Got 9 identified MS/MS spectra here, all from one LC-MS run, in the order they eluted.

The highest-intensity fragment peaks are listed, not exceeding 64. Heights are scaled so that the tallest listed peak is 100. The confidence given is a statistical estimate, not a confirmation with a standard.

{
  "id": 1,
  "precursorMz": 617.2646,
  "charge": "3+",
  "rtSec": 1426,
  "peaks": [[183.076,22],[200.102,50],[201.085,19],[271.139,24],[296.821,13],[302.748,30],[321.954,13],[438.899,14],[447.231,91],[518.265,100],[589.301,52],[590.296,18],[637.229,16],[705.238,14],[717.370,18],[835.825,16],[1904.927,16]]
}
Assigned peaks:
447.23	y5
518.27	y6 +A
589.30	y7 +A
717.37	y8 +Q
200.10	b2 +AQ
271.14	b3 +A
183.08	b2-NH3
201.09	int AE
Top hit: AQAEEDESGSEQAAGAGRS, probability 0.90
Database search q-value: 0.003

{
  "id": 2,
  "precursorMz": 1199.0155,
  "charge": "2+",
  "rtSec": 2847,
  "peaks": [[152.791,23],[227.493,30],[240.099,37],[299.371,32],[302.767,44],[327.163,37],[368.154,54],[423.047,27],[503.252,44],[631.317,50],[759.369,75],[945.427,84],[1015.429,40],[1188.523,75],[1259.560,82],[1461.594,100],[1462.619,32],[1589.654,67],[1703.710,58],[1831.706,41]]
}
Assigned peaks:
503.25	y5
631.32	y7 +GA
759.37	y9 +GA
945.43	y11 +GE
1188.52	y14 +GGE
1259.56	y15 +A
1461.59	y17 +SD
1589.65	y19 +GA
1703.71	y20 +N
1015.43	y24^2+
240.10	b2 +[-17.0265]-QQ
368.15	b3 +Q
327.16	int QPT
Top hit: [-17.0265]-QQQPTGANGASDAGGEGEGAGAGAAER, probability 0.90
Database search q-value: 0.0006

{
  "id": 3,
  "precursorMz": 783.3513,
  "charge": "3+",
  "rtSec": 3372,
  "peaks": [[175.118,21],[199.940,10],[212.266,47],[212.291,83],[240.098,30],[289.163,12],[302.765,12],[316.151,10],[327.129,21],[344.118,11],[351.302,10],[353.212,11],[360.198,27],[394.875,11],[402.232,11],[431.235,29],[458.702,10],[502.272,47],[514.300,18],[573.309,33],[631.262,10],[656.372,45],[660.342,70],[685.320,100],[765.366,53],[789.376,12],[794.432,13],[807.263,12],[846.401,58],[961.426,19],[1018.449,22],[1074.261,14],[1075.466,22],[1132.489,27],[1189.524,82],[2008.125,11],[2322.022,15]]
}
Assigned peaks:
175.12	y1 +R
289.16	y2 +N
360.20	y3 +A
431.24	y4 +A
502.27	y5 +A
573.31	y6 +A
660.34	y7 +S
789.38	y8 +E
846.40	y9 +G
961.43	y10 +D
1018.45	y11 +G
1075.47	y12 +G
1132.49	y13 +G
1189.52	y14 +G
240.10	b2-H2O
327.13	b3-H2O
316.15	int SLD
Top hit: EQSLDGTNAGSVGGGGDGESAAAANR, probability 0.99
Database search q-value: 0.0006

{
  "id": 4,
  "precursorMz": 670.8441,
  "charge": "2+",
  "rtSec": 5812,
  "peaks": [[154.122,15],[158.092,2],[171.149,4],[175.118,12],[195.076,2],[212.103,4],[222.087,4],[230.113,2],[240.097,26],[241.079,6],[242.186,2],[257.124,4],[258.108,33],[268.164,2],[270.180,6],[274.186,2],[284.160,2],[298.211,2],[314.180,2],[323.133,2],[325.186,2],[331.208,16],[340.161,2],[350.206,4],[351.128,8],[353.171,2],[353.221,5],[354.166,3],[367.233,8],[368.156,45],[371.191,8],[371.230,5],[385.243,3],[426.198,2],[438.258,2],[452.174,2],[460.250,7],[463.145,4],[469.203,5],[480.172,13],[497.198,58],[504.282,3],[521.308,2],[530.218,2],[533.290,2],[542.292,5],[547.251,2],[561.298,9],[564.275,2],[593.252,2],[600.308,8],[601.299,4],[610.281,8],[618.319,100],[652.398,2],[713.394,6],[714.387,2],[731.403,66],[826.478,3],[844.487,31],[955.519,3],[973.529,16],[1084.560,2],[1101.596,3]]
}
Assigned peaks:
175.12	y1 +R
274.19	y2 +V
331.21	y3 +G
460.25	y4 +E
561.30	y5 +T
618.32	y6 +G
731.40	y7 +L
844.49	y8 +L
973.53	y9 +E
1101.60	y10 +Q
240.10	b2 +[-17.0265]-QQ
368.16	b3 +Q
497.20	b4 +E
610.28	b5 +L
158.09	y1-NH3
314.18	y3-NH3
600.31	y6-H2O
713.39	y7-H2O
826.48	y8-H2O
955.52	y9-H2O
1084.56	y10-NH3
542.29	y10-H2O^2+
222.09	b2-H2O
351.13	b3-NH3
480.17	b4-NH3
593.25	b5-NH3
212.10	a2
340.16	a3
469.20	a4
230.11	int QE-CO
257.12	int QQ
258.11	int QE
371.19	int QEL
385.24	int LLGT
Top hit: [-17.0265]-QQQELLGTEGVR, probability 0.99
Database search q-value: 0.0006

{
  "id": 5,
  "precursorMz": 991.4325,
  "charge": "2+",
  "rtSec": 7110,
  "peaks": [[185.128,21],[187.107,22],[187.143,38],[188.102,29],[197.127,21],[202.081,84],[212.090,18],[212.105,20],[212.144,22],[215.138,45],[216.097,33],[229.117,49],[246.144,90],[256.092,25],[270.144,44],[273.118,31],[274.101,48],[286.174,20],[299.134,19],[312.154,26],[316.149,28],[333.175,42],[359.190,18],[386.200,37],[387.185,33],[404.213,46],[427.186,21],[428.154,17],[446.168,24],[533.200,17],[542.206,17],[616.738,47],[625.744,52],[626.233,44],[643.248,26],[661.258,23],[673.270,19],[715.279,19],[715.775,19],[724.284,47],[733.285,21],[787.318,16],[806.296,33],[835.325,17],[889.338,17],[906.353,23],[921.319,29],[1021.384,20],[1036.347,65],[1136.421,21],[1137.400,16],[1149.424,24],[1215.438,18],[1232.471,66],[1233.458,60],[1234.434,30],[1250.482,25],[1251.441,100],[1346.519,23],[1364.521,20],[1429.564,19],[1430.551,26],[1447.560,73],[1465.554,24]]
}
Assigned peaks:
246.14	y2 +NL
333.18	y3 +S
404.21	y4 +A
216.10	b2 +NT
661.26	b6
835.33	b8 +SS
906.35	b9 +A
1021.38	b10 +D
1136.42	b11 +D
1251.44	b12 +D
1364.52	b13 +I
229.12	y2-NH3
316.15	y3-NH3
386.20	y4-H2O
387.19	y4-NH3
643.25	b6-H2O
889.34	b9-NH3
1346.52	b13-H2O
1447.56	b14-H2O
188.10	a2
256.09	int SAD-H2O
273.12	int ASN
274.10	int SAD
286.17	int TIA
299.13	int PNS
446.17	int PNSM[+15.9949]
533.20	int PNSM[+15.9949]S
Top hit: NTPNSM[+15.9949]SSADDDITIASNL, probability 0.99
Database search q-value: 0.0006

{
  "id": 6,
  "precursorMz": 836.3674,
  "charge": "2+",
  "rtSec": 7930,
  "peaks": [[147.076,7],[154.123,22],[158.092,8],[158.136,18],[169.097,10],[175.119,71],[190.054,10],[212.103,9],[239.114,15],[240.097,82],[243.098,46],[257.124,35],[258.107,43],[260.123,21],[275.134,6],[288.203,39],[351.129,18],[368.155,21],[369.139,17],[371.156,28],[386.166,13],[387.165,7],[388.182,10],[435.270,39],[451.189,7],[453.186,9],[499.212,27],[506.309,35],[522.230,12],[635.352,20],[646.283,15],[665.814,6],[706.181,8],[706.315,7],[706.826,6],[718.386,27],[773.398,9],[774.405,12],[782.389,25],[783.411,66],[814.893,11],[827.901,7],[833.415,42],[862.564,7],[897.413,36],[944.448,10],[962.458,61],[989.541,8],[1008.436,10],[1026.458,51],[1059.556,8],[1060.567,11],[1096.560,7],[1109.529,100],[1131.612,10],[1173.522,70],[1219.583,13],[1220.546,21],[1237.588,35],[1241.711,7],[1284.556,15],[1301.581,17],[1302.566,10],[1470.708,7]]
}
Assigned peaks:
175.12	y1 +R
288.20	y2 +L
435.27	y3 +F
506.31	y4 +A
635.35	y5 +E
782.39	y6 +M[+15.9949]
897.41	y7 +D
1026.46	y8 +E
1173.52	y9 +F
1301.58	y10 +Q
243.10	b2 +[+42.0106]-AE
371.16	b3 +Q
499.21	b4 +Q
646.28	b5 +F
158.09	y1-NH3
718.39	y6-CH4SO
833.42	y7-CH4SO
962.46	y8-CH4SO
1008.44	y8-H2O
1109.53	y9-CH4SO
1237.59	y10-CH4SO
1284.56	y10-NH3
706.32	y11-H2O^2+
368.16	int EQQ-H2O
386.17	int EQQ
Top hit: [+42.0106]-AEQQFEDM[+15.9949]EAFLR, probability 0.99
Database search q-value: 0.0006

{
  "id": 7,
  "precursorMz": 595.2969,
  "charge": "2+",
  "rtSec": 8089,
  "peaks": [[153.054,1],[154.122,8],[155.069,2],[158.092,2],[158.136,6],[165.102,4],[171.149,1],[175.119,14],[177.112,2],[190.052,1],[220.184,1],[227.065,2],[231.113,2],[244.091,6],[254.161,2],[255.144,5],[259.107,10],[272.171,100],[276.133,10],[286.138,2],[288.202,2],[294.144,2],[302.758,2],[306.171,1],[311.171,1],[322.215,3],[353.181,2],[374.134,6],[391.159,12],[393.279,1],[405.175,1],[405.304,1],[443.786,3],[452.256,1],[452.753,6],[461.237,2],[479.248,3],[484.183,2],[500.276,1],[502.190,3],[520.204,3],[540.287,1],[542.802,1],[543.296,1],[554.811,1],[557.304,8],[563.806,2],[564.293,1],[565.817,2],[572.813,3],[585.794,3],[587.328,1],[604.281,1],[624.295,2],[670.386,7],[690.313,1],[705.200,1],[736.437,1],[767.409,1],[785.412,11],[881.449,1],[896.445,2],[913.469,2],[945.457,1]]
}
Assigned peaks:
175.12	y1 +R
272.17	y2 +P
500.28	y4 +LD
557.30	y5 +G
670.39	y6 +L
785.41	y7 +D
913.47	y8 +Q
405.18	b3 +[+42.0106]-SFQ
520.20	b4 +D
690.31	b6 +LG
158.09	y1-NH3
254.16	y2-H2O
255.14	y2-NH3
767.41	y7-H2O
896.45	y8-NH3
259.11	b2-H2O
502.19	b4-H2O
244.09	int QD
276.13	int FQ
286.14	int DLG
391.16	int FQD
Top hit: [+42.0106]-SFQDLGLDPR, probability 0.99
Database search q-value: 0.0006

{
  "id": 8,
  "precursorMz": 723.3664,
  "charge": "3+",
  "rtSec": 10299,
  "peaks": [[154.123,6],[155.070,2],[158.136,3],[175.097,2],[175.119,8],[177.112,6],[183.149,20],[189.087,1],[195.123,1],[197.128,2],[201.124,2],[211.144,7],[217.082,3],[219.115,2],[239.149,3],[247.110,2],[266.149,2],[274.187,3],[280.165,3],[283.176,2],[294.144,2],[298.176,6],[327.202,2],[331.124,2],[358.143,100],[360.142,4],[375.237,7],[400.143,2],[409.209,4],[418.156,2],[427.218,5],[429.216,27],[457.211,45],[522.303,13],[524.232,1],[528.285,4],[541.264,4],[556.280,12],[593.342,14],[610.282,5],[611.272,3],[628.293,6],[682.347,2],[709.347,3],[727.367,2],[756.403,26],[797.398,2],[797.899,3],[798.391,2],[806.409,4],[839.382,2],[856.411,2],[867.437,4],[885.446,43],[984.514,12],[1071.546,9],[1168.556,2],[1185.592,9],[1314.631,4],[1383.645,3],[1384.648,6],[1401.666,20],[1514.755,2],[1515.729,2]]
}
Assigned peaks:
175.12	y1 +R
274.19	y2 +V
375.24	y3 +T
522.30	y4 +F
593.34	y5 +A
756.40	y6 +Y
885.45	y7 +E
984.51	y8 +V
1071.55	y9 +S
1185.59	y10 +N
1314.63	y11 +E
1401.67	y12 +S
1514.76	y13 +I
806.41	y14^2+ +P
867.44	y7-H2O
1168.56	y10-NH3
1383.65	y12-H2O
1384.65	y12-NH3
797.40	y14-H2O^2+
797.90	y14-NH3^2+
280.17	int PIS-H2O
298.18	int PIS
331.12	int SEN
418.16	int SENS
427.22	int PISE
541.26	int PISEN
628.29	int PISENS
Top hit: QVMVVPISENSVEYAFTVR, probability 0.90
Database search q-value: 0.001

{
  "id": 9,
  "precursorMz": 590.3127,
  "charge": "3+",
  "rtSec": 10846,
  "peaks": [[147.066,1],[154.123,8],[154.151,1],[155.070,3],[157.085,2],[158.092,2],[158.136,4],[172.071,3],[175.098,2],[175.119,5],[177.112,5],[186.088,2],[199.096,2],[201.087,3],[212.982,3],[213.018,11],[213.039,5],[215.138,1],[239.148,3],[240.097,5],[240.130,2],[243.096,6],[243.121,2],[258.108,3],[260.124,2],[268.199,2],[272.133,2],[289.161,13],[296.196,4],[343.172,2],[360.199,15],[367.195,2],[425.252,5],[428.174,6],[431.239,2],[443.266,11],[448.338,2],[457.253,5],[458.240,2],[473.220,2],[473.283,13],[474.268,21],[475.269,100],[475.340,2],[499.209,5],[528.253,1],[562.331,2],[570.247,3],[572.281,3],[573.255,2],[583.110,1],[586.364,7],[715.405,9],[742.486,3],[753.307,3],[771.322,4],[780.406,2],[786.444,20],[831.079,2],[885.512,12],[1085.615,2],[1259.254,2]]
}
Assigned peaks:
175.12	y1 +R
289.16	y3 +GG
360.20	y4 +A
473.28	y5 +L
586.36	y6 +L
715.41	y7 +E
786.44	y8 +A
885.51	y9 +V
443.27	y9^2+
1085.62	y11 +SL
243.10	b2 +[+42.0106]-AE
428.17	b4 +QG
499.21	b5 +A
570.25	b6 +A
771.32	b8 +NS
158.09	y1-NH3
272.13	y3-NH3
343.17	y4-NH3
753.31	b8-H2O
186.09	int AGG
Top hit: [+42.0106]-AEQGAANSLVAELLAGGR, probability 0.99
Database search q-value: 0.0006

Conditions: Organism: Chlamydomonas reinhardtii. The study maps in vivo protease substrates of the two metacaspases (type I and type II) of the green alga Chlamydomonas reinhardtii under standard conditions and salt stress. Wild type and each metacaspase mutant were differentially labelled at protein N-termini, mixed 1:1, and N-terminal peptides enriched, giving four mixed samples (two mutants by two conditions). Cell lysis, protein N-termini and lysines butyrylated with light (wild type) or heavy 13C4 (mutant) NHS-butyrate, 1:1 mixing, ArgC-like trypsin digestion, SCX N-terminal peptide enrichment, methionine oxidation; nanoLC C18, Q Exactive HF DDA top-8. Sample details: material: cells; extract: N-terminal peptides enriched by strong cation exchange; mix: wild type (light label) and metacaspase mutant (heavy label). Digest: trypsin. MS instrument: Q Exactive HF | fragmentation: HCD.